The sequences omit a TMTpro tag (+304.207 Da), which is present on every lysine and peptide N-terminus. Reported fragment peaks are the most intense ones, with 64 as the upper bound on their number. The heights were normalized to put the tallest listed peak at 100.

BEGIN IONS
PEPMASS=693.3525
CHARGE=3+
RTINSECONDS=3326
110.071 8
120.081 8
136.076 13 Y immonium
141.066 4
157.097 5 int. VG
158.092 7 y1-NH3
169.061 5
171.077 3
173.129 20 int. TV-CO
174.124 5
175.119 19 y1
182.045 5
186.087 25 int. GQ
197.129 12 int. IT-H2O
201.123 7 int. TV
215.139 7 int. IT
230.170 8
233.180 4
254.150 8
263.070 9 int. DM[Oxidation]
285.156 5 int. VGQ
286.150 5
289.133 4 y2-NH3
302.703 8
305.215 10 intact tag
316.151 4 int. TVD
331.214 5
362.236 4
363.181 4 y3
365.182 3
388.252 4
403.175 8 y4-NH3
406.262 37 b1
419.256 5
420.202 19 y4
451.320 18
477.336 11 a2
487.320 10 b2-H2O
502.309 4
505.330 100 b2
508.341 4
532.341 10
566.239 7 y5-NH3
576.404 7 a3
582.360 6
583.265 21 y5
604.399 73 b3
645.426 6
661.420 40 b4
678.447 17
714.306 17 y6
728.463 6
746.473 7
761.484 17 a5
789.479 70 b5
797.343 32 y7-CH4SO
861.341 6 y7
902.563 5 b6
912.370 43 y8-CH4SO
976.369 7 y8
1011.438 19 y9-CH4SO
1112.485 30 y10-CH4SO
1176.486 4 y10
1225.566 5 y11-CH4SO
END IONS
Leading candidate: TVVGQITVDM[Oxidation]MYGGMR
Conf.: 98%
PTMs: oxidation on M10
Formula: C82[13C]7H149N21[15N]2O27S3
Error: +1.2 ppm
Backbone bonds with an ion: 13 of 15
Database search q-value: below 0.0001
Taxon: Homo sapiens
Observed mass: 2077.036 Da
Order not shown by the fragments: T7-V8, G14-M15

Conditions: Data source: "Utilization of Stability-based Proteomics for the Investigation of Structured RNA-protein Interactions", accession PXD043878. Biological source: Homo sapiens. The sample: strain: LNCaP; material: nuclear lysate. Enzymatic digestion was performed using trypsin. The fragmentation method was HCD, and the measurements were made on Orbitrap Exploris 480.